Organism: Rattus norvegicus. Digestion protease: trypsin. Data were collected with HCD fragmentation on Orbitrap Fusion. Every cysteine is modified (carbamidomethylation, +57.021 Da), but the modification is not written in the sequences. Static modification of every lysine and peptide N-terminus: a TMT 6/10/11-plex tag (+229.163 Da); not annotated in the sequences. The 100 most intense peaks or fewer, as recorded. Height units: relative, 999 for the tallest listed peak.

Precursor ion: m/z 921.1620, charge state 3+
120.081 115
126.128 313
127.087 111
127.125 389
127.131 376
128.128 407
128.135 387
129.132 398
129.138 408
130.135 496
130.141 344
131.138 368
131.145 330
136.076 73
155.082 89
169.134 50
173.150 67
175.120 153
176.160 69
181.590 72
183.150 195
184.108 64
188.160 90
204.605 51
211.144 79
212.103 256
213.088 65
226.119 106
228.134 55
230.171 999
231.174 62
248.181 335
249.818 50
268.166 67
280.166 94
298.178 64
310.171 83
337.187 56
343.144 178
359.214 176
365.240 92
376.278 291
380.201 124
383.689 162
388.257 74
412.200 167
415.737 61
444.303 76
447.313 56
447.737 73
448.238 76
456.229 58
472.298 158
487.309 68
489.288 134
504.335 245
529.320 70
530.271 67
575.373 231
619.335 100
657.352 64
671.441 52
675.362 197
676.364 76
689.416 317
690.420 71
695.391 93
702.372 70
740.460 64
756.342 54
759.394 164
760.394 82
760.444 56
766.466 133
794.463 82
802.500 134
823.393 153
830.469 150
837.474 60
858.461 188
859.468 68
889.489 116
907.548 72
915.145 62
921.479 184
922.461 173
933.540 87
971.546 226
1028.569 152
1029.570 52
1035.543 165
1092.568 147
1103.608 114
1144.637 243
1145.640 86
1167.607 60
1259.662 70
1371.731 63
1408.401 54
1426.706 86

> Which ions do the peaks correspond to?
376.278 y1+; 504.335 y2+; 575.373 y3+; 689.416 y4+; 802.500 y5+; 933.540 y6+; 1144.637 y8+; 1259.662 y9+; 359.214 b1+; 472.298 b2+; 619.335 b3+; 823.393 b5+; 1035.543 b7+; 1092.568 b8+; 487.309 y2-NH3+; 702.372 b4-CH4SO+; 759.394 b5-CH4SO+; 858.461 b6-CH4SO+; 971.546 b7-CH4SO+; 1028.569 b8-CH4SO+; 1371.731 b11-H2O+; 444.303 a2+; 268.166 int. LGP; 280.166 int. PLS-H2O; 298.178 int. PLS; 343.144 int. PNM; 456.229 int. PNML; 230.171 whole tag; 126.128 tag reporter; 127.125 tag reporter; 127.131 tag reporter; 128.128 tag reporter; 128.135 tag reporter; 129.132 tag reporter; 129.138 tag reporter; 130.135 tag reporter; 130.141 tag reporter; 131.138 tag reporter; 131.145 tag reporter; 231.174 whole tag 13C; 690.420 y4+ 13C; 760.394 b5-CH4SO+ 13C; 859.468 b6-CH4SO+ 13C; 1029.570 b8-CH4SO+ 13C; 1145.640 y8+ 13C

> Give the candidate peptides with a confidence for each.
ELM[Oxidation]M[Oxidation]GVLGPLSIDPNMLNAQK
How sure: high, 99%

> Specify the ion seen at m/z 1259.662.
The peak at m/z 1259.662 belongs to y9+, i.e. the last 9 residues (DPNMLNAQK), charge 1+.

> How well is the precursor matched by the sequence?
We calculate m/z 921.1616, so the error is +0.4 ppm.

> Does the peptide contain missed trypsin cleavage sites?
No missed sites.